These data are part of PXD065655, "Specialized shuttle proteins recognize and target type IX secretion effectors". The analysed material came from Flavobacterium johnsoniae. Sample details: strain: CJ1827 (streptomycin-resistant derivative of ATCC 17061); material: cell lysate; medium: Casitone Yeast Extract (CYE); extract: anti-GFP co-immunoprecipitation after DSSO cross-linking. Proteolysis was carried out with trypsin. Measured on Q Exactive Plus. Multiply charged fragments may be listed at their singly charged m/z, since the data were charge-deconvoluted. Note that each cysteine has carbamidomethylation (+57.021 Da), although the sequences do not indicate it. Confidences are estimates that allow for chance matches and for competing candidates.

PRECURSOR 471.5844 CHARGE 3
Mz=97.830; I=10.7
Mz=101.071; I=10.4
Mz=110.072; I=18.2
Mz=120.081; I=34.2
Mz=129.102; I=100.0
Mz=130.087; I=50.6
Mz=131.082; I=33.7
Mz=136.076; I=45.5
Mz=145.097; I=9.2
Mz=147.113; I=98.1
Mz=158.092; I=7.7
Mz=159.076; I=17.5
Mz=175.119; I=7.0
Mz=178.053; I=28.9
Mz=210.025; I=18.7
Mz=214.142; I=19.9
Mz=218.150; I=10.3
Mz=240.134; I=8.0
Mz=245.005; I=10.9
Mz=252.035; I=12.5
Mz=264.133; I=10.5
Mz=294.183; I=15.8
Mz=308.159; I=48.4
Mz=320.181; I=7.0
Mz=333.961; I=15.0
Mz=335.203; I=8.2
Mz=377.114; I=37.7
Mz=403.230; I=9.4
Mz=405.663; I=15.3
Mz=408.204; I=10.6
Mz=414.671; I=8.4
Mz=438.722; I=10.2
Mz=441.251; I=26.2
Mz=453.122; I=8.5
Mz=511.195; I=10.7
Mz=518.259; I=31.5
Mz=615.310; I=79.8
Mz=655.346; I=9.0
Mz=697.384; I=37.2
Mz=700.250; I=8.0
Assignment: SAEKPALTPDANAK
Conf.: almost certain, 99%
Theoretical neutral mass: 1411.7307 Da | Matched intensity: 54% | From protein: Aconitase (SAMN05444388_11335, A0A1M5U7Q9) | Residues: 687-700 | Stretches of unproven order: S1-A2, E3-L7, A11-N12
Assignments:
| m/z | ion |
|---|---|
| 129.102 | y1-H2O |
| 130.087 | y1-NH3 |
| 131.082 | a2 |
| 147.113 | y1 |
| 159.076 | b2 |
| 218.150 | y2 |
| 308.159 | y6++ |
| 403.230 | y4 |
| 518.259 | y5 |
| 615.310 | y6 |
| 697.384 | b7 |